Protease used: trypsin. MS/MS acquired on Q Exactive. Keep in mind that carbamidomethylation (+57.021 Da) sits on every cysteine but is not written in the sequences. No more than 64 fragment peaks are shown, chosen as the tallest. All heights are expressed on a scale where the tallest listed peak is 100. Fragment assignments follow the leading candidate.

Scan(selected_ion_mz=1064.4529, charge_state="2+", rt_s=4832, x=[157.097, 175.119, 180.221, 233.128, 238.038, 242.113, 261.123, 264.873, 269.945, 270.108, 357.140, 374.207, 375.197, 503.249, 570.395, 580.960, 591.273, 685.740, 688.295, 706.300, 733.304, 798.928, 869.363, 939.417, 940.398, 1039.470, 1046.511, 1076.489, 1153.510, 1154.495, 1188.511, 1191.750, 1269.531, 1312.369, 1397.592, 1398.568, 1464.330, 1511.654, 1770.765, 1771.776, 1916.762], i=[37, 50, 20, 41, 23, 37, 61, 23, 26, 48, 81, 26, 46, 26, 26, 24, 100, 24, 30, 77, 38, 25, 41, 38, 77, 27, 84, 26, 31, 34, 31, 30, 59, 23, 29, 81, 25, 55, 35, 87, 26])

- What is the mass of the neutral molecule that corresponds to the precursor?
  2126.891 Da [(m/z − 1.00728) × 2].

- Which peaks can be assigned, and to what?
  y1 +R (175.119), y3 +AE (375.197), y5 +SE (591.273), y6 +N[Deamidated] (706.300), y7 +Y (869.363), y8 +A (940.398), y9 +V (1039.470), y10 +D (1154.495), y11 +D (1269.531), y12 +E (1398.568), y13 +L (1511.654), y15 +PY (1771.776), b3 +SPG (242.113), b4 +D (357.140), b11 (1188.511), y6-H2O (688.295), a2 (157.097), internal-PY-CO (233.128), internal-PY (261.123), internal-PGD (270.108), internal-PYL (374.207), internal-PYLE (503.249), internal-PYLEDD (733.304)

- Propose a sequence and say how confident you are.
  SPGDPYLEDDVAYN[Deamidated]SEAER - 99%

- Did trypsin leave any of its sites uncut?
  None present.

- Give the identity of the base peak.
  m/z 591.273 is labelled y5, which refers to the last 5 residues (SEAER), charge 1+.

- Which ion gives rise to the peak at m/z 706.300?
  That peak, m/z 706.300, is y6: the last 6 residues (NSEAER), charge 1+.